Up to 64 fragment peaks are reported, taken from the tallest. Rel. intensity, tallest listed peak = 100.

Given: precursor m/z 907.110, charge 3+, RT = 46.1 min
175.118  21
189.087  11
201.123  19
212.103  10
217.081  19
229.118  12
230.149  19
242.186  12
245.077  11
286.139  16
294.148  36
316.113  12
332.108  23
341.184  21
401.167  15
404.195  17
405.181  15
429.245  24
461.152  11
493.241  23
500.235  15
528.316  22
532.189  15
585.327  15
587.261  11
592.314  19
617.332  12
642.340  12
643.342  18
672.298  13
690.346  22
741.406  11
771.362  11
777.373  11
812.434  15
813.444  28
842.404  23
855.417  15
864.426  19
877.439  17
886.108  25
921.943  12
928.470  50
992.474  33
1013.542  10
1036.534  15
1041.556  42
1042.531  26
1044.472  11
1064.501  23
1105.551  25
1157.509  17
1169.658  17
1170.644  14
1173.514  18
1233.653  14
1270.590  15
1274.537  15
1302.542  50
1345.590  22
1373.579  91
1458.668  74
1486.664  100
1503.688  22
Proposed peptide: TDDEAVQREEEAIKLDGLN[Deamidated]VAQM[Oxidation]K (98%)
Formula: C112H187N31O45S | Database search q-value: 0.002 | Precursor neutral mass: 2718.308 Da | Order not fixed by the main ion series: T1-D2, V6-E9, G17-N19, A21-Q22, M23-K24
Assigned peaks:
m/z 189.087: a2
m/z 201.123: int(LD-CO)
m/z 217.081: b2
m/z 229.118: int(LD)
m/z 230.149: y2-CH4SO
m/z 242.186: int(IK)
m/z 245.077: int(DE)
m/z 286.139: int(LDG)
m/z 294.148: y2
m/z 316.113: int(DEA)
m/z 332.108: b3
m/z 401.167: int(DGLN[Deamidated])
m/z 404.195: y3-H2O
m/z 405.181: y3-NH3
m/z 429.245: y4-CH4SO
m/z 461.152: b4
m/z 493.241: y4
m/z 528.316: y5-CH4SO
m/z 532.189: b5
m/z 585.327: y11-CH4SO^2
m/z 587.261: b10^2
m/z 592.314: y5
m/z 617.332: y11^2
m/z 643.342: y6-CH4SO
m/z 813.444: y8-CH4SO
m/z 855.417: b15-H2O^2
m/z 864.426: b15^2
m/z 877.439: y8
m/z 921.943: b16^2
m/z 928.470: y9-CH4SO
m/z 992.474: y9
m/z 1036.534: y18-NH3^2
m/z 1041.556: y10-CH4SO
m/z 1044.472: b9
m/z 1064.501: b19^2
m/z 1105.551: y10
m/z 1169.658: y11-CH4SO
m/z 1173.514: b10
m/z 1233.653: y11
m/z 1302.542: b11
m/z 1345.590: a12
m/z 1373.579: b12
m/z 1458.668: a13
m/z 1486.664: b13

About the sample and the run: Conditions of this sample: organism: Meandrina meandrites; material: coral nubbin (tissue with skeleton). Digestion of the proteins employed trypsin. Recorded on Orbitrap Fusion Lumos.